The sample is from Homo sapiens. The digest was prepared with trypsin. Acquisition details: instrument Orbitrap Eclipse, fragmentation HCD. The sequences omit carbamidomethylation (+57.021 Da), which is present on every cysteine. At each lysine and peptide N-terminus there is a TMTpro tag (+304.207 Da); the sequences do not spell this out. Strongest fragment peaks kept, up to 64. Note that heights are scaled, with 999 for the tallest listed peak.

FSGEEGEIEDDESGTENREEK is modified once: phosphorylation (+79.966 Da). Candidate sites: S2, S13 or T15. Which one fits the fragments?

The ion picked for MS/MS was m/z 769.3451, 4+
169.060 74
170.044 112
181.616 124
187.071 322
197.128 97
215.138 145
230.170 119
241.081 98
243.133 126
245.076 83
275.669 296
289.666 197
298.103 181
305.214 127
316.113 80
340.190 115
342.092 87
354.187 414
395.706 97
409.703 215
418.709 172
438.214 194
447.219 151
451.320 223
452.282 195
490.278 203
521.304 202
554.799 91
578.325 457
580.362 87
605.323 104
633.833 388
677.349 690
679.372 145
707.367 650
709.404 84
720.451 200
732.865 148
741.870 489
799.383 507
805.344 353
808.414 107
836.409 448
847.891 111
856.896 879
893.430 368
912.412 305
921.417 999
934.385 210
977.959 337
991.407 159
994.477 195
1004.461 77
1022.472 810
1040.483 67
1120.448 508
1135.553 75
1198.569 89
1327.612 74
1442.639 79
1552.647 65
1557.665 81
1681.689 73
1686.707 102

It is S2, and not S13, that fits y9²⁺ at 677.349, y12²⁺ at 856.896 and y13²⁺ at 921.417. Evidence: y9²⁺ at 677.349, y12²⁺ at 856.896 and y13²⁺ at 921.417. Fits S2. Does not fit T15. The peptide is FS(ph)GEEGEIEDDESGTENREEK, with the modification on S2.

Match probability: 99%
What each peak is: 921.417 (y13²⁺) | 856.896 (y12²⁺) | 1022.472 (b7-H3PO4) | 677.349 (y9²⁺) | 707.367 (b4-H3PO4) | 1120.448 (b7) | 799.383 (y11²⁺) | 741.870 (y10²⁺) | 578.325 (b3-H3PO4) | 836.409 (b5-H3PO4) | 633.833 (y8²⁺) | 893.430 (b6-H3PO4) | 805.344 (b4) | 977.959 (y14²⁺) | 187.071 (GE internal) | 912.412 (y13-H2O²⁺) | 451.320 (y1) | 934.385 (b5) | 490.278 (y5²⁺) | 521.304 (b2-H3PO4) | 452.282 (b1) | 298.103 (GEE-H2O internal) | 991.407 (b6) | 732.865 (y10-H2O²⁺) | 215.138 (EI-CO internal) | 305.214 (tag ion) | 243.133 (EI internal) | 847.891 (y12-H2O²⁺) | 605.323 (y7²⁺) | 554.799 (y6²⁺) | 580.362 (y2) | 709.404 (y3) | 245.076 (ED internal) | 316.113 (GEE internal) | 1135.553 (b8-H3PO4) | 169.060 (GE-H2O internal)